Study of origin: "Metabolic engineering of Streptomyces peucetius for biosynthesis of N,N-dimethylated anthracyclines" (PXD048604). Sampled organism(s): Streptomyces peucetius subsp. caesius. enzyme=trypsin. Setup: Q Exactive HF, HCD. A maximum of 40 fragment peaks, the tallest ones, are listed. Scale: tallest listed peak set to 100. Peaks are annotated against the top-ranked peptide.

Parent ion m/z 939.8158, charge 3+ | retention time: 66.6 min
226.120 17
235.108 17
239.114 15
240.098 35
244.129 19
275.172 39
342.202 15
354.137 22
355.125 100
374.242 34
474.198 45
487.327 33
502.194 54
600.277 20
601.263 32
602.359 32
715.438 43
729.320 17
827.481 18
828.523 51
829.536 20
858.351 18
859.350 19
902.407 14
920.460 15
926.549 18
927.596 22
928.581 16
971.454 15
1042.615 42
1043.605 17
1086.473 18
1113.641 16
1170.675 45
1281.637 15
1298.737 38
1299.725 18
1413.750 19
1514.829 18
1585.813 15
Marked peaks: 355.125 = b3-NH3; 502.194 = b4-NH3; 828.523 = y8; 1170.675 = y12; 715.438 = y7; 1042.615 = y10; 275.172 = y3; 1298.737 = y14; 240.098 = b2-NH3; 374.242 = y4; 487.327 = y5; 602.359 = y6; 601.263 = b5-NH3; 354.137 = b3-H2O; 927.596 = y9; 600.277 = b5-H2O; 1413.750 = y15; 244.129 = int. DK; 859.350 = b7-NH3; 1086.473 = b9-H2O; 858.351 = b7-H2O; 1514.829 = y16; 729.320 = b6-H2O; 1113.641 = y11; 342.202 = int. ILD; 239.114 = b2-H2O; 971.454 = b8-H2O
Best match: QQDFVEEIDKATDGAGADVILDIVGAK
Posterior probability: 99%
PTMs: none | Formula: C122H197N31O45 | Theoretical neutral mass: 2816.4080 Da | Mass error: +6.2 ppm | Share of listed intensity explained: 77% | Backbone bonds with an ion: 13 of 26 | Measured neutral mass: 2816.426 Da | Order taken from the database: Q1-A11, G14-A15, G25-K27